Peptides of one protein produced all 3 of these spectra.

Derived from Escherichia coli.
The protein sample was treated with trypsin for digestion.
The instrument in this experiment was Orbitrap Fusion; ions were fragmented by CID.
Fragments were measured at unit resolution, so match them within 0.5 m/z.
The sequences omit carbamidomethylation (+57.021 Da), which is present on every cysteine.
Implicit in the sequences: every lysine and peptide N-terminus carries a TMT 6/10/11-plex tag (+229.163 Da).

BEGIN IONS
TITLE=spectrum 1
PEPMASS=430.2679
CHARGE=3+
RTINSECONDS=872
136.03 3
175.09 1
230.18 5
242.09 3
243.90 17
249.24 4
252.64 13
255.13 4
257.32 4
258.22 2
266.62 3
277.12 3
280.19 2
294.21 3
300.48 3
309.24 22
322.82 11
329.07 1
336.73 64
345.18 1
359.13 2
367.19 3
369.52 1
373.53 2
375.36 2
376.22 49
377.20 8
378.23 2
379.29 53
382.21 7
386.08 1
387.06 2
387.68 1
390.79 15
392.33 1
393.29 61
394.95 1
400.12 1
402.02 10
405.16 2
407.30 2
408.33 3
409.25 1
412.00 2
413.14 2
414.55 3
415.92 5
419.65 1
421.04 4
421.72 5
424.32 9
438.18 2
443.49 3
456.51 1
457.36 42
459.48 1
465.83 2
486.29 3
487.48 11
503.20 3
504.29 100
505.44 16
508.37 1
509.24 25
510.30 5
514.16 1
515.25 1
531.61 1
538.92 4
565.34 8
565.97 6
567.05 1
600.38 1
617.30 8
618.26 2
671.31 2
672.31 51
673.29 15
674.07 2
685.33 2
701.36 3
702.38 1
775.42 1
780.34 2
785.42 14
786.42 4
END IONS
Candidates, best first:
#1 HAAYIQK [99%]
Matched peaks: 136.03 (imm Y), 252.64 (y2²⁺), 255.13 (b3²⁺), 309.24 (y3²⁺), 336.73 (b4²⁺), 367.19 (b1), 376.22 (y1), 377.20 (y1 13C), 390.79 (y4²⁺), 393.29 (b5²⁺), 424.32 (p-H2O³⁺), 457.36 (b6²⁺), 486.29 (y2-H2O), 504.29 (y2), 505.44 (y2 13C), 509.24 (b3), 510.30 (b3 13C), 617.30 (y3), 618.26 (y3 13C), 672.31 (b4), 673.29 (b4 13C), 785.42 (b5), 786.42 (b5 13C)

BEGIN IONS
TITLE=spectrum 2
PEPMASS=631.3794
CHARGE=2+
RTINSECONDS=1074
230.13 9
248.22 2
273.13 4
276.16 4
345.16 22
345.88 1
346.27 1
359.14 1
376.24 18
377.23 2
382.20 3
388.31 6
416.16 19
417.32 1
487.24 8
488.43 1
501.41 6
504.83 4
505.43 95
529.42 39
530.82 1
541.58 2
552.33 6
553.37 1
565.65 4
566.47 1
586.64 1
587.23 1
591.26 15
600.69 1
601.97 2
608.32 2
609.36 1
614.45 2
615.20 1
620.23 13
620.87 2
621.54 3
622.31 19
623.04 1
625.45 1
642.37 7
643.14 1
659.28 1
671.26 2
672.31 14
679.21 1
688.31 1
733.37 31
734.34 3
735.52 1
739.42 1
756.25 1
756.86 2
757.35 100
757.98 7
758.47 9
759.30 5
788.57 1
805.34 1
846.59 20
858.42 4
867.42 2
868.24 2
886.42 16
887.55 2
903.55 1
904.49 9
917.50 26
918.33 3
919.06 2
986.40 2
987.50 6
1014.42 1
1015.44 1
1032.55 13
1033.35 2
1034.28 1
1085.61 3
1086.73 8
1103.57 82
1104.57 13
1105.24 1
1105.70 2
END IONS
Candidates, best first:
#1 DAILDEK [99%]
Matched peaks: 345.16 (b1), 376.24 (y1), 377.23 (y1 13C), 388.31 (a2), 416.16 (b2), 417.32 (b2 13C), 487.24 (y2-H2O), 488.43 (y2-H2O 13C), 501.41 (a3), 505.43 (y2), 529.42 (b3), 620.23 (y3), 622.31 (p-H2O²⁺), 642.37 (b4), 733.37 (y4), 734.34 (y4 13C), 757.35 (b5), 846.59 (y5), 858.42 (a6), 886.42 (b6), 887.55 (b6 13C), 917.50 (y6), 918.33 (y6 13C)

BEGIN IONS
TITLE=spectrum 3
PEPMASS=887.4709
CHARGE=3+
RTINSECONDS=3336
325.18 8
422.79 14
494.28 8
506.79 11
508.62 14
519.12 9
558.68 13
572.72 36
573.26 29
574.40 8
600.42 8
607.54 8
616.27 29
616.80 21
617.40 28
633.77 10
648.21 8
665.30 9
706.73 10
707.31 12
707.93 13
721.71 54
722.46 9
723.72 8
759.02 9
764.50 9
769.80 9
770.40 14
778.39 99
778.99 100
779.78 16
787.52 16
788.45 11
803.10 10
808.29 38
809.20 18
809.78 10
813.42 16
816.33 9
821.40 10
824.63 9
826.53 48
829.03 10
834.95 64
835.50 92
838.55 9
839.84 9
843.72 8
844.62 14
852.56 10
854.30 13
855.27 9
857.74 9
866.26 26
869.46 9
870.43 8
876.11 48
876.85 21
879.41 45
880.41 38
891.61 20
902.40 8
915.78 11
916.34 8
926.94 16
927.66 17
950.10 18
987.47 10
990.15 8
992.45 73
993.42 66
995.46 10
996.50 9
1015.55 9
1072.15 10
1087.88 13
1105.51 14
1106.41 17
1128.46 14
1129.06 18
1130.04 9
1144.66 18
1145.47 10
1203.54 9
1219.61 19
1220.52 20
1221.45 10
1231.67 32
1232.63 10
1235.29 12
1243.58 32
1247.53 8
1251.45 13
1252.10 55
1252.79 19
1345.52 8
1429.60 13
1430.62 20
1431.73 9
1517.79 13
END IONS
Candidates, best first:
#1 KEQGNESPLNIIACENMVR [99%]
Matched peaks: 422.79 (b3²⁺), 519.12 (y4), 572.72 (b6²⁺), 607.54 (b7-H2O²⁺), 648.21 (y5), 721.71 (b9²⁺), 759.02 (y13²⁺), 778.39 (b10²⁺), 808.29 (y6), 809.20 (y6 13C), 834.95 (b11²⁺), 844.62 (b3), 879.41 (y7), 891.61 (b12²⁺), 926.94 (b13²⁺), 992.45 (y8), 1015.55 (b5), 1105.51 (y9), 1144.66 (b6), 1145.47 (b6 13C), 1219.61 (y10), 1231.67 (b7), 1232.63 (b7 13C), 1243.58 (b18²⁺), 1429.60 (y12)

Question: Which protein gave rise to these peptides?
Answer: Mannitol-1-phosphate 5-dehydrogenase (mtlD, Q8XDG9).

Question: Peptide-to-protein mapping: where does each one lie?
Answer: KEQGNESPLNIIACENMVR (107-125), DAILDEK (237-243), HAAYIQK (270-276).

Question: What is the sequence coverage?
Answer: 9% of the sequence (33 out of 382 residues).